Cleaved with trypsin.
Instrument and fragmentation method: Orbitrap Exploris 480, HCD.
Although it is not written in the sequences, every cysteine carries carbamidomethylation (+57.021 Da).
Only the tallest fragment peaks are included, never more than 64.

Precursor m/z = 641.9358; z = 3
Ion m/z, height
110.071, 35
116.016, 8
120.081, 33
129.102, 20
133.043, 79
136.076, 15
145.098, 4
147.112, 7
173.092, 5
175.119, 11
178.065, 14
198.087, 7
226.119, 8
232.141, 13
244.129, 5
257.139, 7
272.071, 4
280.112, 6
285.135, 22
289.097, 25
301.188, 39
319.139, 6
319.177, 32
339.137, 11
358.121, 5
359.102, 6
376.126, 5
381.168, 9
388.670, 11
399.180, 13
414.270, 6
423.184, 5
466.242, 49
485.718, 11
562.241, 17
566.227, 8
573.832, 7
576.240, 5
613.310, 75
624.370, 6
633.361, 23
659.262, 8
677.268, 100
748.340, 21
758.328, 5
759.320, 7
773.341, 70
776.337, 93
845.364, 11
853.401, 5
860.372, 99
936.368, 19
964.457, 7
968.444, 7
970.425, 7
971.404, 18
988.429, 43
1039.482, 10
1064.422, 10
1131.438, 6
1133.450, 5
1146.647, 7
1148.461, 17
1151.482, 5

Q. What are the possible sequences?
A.
#1 HFNYDVCQSCFFSGR [99%]

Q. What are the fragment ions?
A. [(175.119, "y(1)"), (232.141, "y(2)"), (466.242, "y(4)"), (613.310, "y(5)"), (773.341, "y(6)"), (860.372, "y(7)"), (988.429, "y(8)"), (1148.461, "y(9)"), (285.135, "b(2)"), (399.180, "b(3)"), (562.241, "b(4)"), (677.268, "b(5)"), (339.137, "b(5) 2+"), (776.337, "b(6)"), (388.670, "b(6) 2+"), (936.368, "b(7)"), (1064.422, "b(8)"), (970.425, "y(8)-H2O"), (971.404, "y(8)-NH3"), (485.718, "y(8)-H2O 2+"), (1131.438, "y(9)-NH3"), (566.227, "y(9)-NH3 2+"), (381.168, "b(3)-H2O"), (659.262, "b(5)-H2O"), (758.328, "b(6)-H2O"), (1133.450, "b(9)-H2O"), (257.139, "a(2)"), (748.340, "a(6)"), (289.097, "int CQ"), (358.121, "int CQS-H2O"), (376.126, "int CQS"), (110.071, "imm H"), (120.081, "imm F"), (133.043, "imm C(cam)"), (136.076, "imm Y")]

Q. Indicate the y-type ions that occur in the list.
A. y1, y2, y4, y5, y6, y7, y8 and y9.